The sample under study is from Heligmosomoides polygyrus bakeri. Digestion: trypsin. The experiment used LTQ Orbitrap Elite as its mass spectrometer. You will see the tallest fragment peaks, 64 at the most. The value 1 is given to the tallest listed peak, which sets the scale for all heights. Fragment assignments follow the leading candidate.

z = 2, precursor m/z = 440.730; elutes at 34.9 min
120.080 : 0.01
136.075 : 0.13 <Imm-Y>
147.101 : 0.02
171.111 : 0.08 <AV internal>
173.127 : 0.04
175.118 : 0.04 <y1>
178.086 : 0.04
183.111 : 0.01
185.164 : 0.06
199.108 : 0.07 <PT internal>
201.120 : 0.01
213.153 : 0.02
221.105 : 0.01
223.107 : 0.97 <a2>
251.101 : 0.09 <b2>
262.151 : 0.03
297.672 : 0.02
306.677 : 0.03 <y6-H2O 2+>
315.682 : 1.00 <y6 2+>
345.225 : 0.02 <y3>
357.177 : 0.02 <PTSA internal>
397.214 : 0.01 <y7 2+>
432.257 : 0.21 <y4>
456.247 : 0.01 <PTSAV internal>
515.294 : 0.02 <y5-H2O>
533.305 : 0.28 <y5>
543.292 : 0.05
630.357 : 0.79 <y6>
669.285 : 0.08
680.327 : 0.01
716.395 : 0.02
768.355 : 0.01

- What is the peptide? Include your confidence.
  SYPTSAVR (confidence 0.99)

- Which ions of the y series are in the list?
  y1, y3, y4, y5, y6 and y7.

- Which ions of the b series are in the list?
  b2.

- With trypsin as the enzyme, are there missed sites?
  None.